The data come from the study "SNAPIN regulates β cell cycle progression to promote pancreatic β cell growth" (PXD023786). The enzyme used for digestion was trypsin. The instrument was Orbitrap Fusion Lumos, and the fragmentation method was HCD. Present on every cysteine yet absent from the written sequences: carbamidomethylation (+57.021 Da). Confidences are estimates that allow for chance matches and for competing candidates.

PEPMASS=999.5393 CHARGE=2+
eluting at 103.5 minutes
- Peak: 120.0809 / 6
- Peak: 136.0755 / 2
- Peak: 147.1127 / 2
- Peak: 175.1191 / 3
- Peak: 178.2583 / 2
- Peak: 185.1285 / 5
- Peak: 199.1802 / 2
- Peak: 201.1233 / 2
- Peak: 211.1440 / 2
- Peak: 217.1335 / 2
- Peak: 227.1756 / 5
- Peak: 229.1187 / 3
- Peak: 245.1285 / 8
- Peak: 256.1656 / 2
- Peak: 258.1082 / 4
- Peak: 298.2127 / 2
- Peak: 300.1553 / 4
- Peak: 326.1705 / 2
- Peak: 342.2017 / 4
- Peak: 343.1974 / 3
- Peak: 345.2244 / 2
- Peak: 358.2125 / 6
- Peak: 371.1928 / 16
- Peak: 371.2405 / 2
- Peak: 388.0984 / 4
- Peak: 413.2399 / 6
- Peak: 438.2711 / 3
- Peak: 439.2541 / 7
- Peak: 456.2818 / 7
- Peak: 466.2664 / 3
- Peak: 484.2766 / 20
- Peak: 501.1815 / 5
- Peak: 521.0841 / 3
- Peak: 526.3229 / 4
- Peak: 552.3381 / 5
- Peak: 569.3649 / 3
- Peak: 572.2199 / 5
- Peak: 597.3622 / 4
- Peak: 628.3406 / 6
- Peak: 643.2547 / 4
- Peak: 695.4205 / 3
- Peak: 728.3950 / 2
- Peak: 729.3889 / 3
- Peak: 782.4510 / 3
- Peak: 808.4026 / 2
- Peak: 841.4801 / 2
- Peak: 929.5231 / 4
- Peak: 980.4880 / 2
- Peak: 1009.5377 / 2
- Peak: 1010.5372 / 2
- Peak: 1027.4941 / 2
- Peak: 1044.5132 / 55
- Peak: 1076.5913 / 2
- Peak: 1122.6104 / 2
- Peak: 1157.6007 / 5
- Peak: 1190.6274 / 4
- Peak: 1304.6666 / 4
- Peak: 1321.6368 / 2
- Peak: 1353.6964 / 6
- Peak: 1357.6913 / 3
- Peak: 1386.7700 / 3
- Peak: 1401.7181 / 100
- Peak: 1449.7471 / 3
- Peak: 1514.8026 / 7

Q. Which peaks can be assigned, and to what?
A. 175.1191 -> y1, 345.2244 -> y3, 628.3406 -> y6, 729.3889 -> y7, 1044.5132 -> y10, 1157.6007 -> y11, 1304.6666 -> y12, 1401.7181 -> y13, 1514.8026 -> y14, 185.1285 -> b2, 256.1656 -> b3, 371.1928 -> b4, 484.2766 -> b5, 597.3622 -> b6, 841.4801 -> b8, 1027.4941 -> y10-NH3, 466.2664 -> b5-H2O, 343.1974 -> a4, 456.2818 -> a5, 569.3649 -> a6, 199.1802 -> internal LL-CO, 201.1233 -> internal DL-CO, 211.1440 -> internal LP, 217.1335 -> internal PF-CO, 227.1756 -> internal LL, 229.1187 -> internal DL, 245.1285 -> internal PF, 258.1082 -> internal AAD, 300.1553 -> internal ADL, 342.2017 -> internal DLL, 358.2125 -> internal LPF, 413.2399 -> internal ADLL, 439.2541 -> internal DLLP, 120.0809 -> imm(F)

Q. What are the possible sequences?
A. LAADLLPFIPSMTPGEVAR
Posterior probability: 0.99

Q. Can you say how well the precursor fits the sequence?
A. The calculated m/z equals 999.5401; accordingly, the error equals -0.8 ppm.

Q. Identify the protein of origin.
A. FAST kinase domain-containing protein 4 (Tbrg4, Q91YM4), residues 314 to 332.

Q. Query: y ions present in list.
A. y1, y3, y6, y7, y10, y11, y12, y13 and y14.

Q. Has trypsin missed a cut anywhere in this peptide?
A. None.